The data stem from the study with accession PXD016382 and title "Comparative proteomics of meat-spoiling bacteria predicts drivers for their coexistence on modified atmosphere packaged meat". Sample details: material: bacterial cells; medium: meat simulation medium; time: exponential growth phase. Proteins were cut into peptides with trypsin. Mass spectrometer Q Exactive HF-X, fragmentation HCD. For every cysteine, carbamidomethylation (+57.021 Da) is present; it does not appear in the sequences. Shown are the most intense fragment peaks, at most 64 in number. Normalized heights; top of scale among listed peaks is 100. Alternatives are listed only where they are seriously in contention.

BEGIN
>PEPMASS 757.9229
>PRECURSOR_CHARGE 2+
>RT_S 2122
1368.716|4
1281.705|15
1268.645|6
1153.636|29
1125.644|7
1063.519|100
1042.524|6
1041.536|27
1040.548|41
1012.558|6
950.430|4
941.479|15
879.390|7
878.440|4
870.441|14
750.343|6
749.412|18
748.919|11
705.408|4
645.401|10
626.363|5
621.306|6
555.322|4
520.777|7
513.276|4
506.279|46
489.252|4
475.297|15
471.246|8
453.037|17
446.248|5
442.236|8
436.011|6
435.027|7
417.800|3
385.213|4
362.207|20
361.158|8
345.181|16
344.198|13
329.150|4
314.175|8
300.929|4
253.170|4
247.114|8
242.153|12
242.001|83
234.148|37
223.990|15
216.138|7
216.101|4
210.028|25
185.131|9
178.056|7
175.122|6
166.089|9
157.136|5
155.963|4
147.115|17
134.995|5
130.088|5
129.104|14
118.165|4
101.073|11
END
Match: LRVQEEDAVIQSK
Confidence: secure
Modifications: none; Molecular formula: C64H111N19O23; Calculated monoisotopic mass: 1513.8100 Da; Mass error: +14.0 ppm; Matched intensity: 41%; Bond coverage: 7 of 12; Measured neutral mass: 1513.831 Da
Fragment assignments: 147.115 (y1) | 234.148 (y2) | 362.207 (y3) | 475.297 (y4) | 645.401 (y6) | 626.363 (b5) | 870.441 (b7) | 941.479 (b8) | 471.246 (b8++) | 1040.548 (b9) | 520.777 (b9++) | 1153.636 (b10) | 1281.705 (b11) | 1368.716 (b12) | 129.104 (y1-H2O) | 130.088 (y1-NH3) | 216.138 (y2-H2O) | 344.198 (y3-H2O) | 345.181 (y3-NH3) | 253.170 (b2-NH3) | 1012.558 (a9) | 1125.644 (a10) | 748.919 (precursor-H2O++) | 749.412 (precursor-NH3++) | 101.073 (Imm-Q)